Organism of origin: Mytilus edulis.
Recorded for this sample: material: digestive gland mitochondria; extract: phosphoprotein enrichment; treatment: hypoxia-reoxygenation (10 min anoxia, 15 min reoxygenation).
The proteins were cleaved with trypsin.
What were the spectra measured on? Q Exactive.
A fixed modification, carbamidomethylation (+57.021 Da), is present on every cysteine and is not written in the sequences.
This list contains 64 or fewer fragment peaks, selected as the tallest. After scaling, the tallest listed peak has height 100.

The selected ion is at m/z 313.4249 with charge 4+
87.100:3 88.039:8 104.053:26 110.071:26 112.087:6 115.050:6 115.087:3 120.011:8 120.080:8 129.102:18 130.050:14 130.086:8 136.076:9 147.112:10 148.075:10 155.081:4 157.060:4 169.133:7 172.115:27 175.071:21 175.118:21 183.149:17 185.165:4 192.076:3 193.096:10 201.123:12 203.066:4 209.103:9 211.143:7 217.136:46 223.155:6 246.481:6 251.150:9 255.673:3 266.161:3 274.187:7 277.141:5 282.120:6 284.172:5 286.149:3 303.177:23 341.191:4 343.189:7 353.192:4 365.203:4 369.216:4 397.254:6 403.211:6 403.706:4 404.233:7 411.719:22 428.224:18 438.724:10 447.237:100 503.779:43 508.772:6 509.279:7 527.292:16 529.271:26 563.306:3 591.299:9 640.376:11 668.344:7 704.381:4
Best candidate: IMIAHRPEQR - 99%
Modified residues: none; Elemental formula: C53H91N19O14S; Theoretical neutral mass: 1249.6714 Da; Precursor error: -0.7 ppm; Explained intensity: 50%; Protein: phosphoenolpyruvate carboxykinase (GTP) (MEDL_62354, A0A8S3UX75)
Peak annotations: 447.24 -> y7++; 217.14 -> a2+; 503.78 -> y8++; 529.27 -> y4+; 104.05 -> imm. M; 110.07 -> imm. H; 303.18 -> y2+; 411.72 -> y6++; 175.12 -> y1+; 438.72 -> y7-NH3++; 209.10 -> int. AH; 343.19 -> y5++; 668.34 -> y5-NH3+; 112.09 -> imm. R-NH3; 365.20 -> int. AHR; 353.19 -> b6-NH3++; 286.15 -> y2-NH3+